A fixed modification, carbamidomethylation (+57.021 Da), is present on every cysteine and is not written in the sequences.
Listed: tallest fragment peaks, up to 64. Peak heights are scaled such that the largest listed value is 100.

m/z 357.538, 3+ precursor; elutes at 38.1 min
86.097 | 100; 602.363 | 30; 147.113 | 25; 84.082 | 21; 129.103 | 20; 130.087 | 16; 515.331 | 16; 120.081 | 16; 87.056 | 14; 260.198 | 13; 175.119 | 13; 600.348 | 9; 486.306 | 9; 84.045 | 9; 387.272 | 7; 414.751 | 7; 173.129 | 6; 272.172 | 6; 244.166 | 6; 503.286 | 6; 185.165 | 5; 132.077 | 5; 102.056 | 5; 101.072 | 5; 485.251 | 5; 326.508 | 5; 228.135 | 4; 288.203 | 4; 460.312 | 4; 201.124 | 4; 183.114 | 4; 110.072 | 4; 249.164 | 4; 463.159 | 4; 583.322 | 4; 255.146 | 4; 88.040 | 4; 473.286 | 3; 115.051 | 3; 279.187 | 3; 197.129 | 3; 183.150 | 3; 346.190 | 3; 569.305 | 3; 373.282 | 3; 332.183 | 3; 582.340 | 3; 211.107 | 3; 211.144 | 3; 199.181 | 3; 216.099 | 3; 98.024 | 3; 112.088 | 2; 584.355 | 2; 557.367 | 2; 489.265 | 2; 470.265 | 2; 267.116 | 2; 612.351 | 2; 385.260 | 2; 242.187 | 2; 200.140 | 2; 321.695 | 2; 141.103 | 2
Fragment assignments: 147.113 [y1], 260.198 [y2], 373.282 [y3], 460.312 [y4], 557.367 [y5], 279.187 [y5^2], 414.751 [y7^2], 129.103 [y1-H2O], 130.087 [y1-NH3], 242.187 [y2-H2O], 470.265 [y8-NH3^2], 87.056 [a1], 84.045 [Q-NH3 immonium], 84.082 [K-NH3 immonium], 86.097 [L/I immonium], 88.040 [D immonium], 101.072 [Q immonium], 112.088 [R-NH3 immonium]
Proposed sequence: NQDRPSLLK (very high)
Formula: C45H79N15O15
Matched intensity: 51%
Bond coverage: 6 of 8
Organism: Mus musculus
Neutral mass: 1069.592 Da

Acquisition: Derived from Mus musculus. Experimental condition: strain: RENCA; tumor type: renal cancer; extract: membrane-enriched fraction. The proteins had been digested by trypsin. MS2 spectra: HCD, acquired on Q Exactive.